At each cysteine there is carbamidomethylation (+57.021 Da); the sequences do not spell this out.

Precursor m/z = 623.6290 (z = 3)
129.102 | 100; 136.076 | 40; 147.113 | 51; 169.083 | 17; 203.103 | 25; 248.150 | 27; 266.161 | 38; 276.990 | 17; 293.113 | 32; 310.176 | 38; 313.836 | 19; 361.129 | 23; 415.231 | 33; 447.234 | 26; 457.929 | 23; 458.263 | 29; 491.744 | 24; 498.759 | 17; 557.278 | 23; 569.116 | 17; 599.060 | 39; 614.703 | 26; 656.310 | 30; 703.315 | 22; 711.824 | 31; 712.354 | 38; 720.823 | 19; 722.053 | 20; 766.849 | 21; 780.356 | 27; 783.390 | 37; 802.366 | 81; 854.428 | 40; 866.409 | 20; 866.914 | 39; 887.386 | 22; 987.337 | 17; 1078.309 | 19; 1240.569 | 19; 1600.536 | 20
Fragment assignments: 147.113 = y1; 310.176 = y2; 447.234 = y3; 712.354 = y5; 783.390 = y6; 854.428 = y7; 491.744 = y8 2+; 1240.569 = y10; 656.310 = y11 2+; 720.823 = y12 2+; 802.366 = y13 2+; 866.409 = y14 2+; 266.161 = b2; 887.386 = b7; 711.824 = b12 2+; 780.356 = b13 2+; 129.102 = y1-H2O; 248.150 = b2-H2O; 703.315 = b12-NH3 2+; 293.113 = internal-YE; 136.076 = immonium Y; 866.914 = y14 2+ isotope
Best candidate: HKYEAEEQAAHQHYK - secure
Chemical formula: C82H117N25O26
Theoretical neutral mass: 1867.8602 Da
Mass error: +2.7 ppm
Matched intensity: 66%
Backbone bonds with an ion: 12 of 14
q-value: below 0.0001
Organism: Trichoplusia ni
Stretches of unproven order: H11-Q12

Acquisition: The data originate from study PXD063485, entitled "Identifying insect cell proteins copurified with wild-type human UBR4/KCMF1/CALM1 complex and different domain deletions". Species sampled: Trichoplusia ni. Sample details: strain: High Five cells; material: purified recombinant human UBR4/KCMF1/CALM1 complex with copurified insect proteins; extract: HisTrap affinity and size-exclusion purification. Digestion protease: trypsin. Mass spectrometer Orbitrap Exploris 480, fragmentation HCD.